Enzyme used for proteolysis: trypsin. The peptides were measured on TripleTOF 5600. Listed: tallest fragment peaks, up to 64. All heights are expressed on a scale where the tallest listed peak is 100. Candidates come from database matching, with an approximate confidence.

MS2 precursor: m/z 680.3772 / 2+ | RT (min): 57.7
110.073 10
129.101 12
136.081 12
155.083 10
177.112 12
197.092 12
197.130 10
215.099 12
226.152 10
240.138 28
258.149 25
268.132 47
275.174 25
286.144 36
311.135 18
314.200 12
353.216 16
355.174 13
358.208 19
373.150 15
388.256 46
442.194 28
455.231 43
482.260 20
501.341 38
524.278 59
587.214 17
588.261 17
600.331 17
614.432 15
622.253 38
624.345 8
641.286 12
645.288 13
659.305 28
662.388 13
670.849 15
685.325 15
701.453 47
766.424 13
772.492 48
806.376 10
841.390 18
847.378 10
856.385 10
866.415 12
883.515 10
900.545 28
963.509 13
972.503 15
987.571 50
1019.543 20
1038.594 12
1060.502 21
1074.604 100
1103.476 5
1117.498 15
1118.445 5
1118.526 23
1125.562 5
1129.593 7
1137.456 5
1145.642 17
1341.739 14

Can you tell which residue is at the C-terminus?
Residue: lysine (K).

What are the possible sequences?
- (+42.01)-ATASSQASLLLQK - 99%

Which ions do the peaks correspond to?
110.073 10 ?
129.101 12 y1-H2O+
136.081 12 ?
155.083 10 ?
177.112 12 ?
197.092 12 b2-H2O+
197.130 10 ?
215.099 12 b2+
226.152 10 ?
240.138 28 ?
258.149 25 a3+
268.132 47 b3-H2O+
275.174 25 y2+
286.144 36 b3+
311.135 18 ?
314.200 12 ?
353.216 16 ?
355.174 13 ?
358.208 19 ?
373.150 15 ?
388.256 46 y3+
442.194 28 b5-H2O+
455.231 43 ?
482.260 20 ?
501.341 38 y4+
524.278 59 ?
587.214 17 ?
588.261 17 b6+
600.331 17 ?
614.432 15 y5+
622.253 38 ?
624.345 8 ?
641.286 12 b7-H2O+
645.288 13 ?
659.305 28 b7+
662.388 13 ?
670.849 15 ?
685.325 15 ?
701.453 47 y6+
766.424 13 ?
772.492 48 y7+
806.376 10 ?
841.390 18 b9-H2O+
847.378 10 ?
856.385 10 ?
866.415 12 ?
883.515 10 y8-NH3+
900.545 28 y8+
963.509 13 ?
972.503 15 b10+
987.571 50 y9+
1019.543 20 ?
1038.594 12 ?
1060.502 21 ?
1074.604 100 y10+
1103.476 5 ?
1117.498 15 ?
1118.445 5 ?
1118.526 23 ?
1125.562 5 ?
1129.593 7 ?
1137.456 5 ?
1145.642 17 y11+
1341.739 14 ?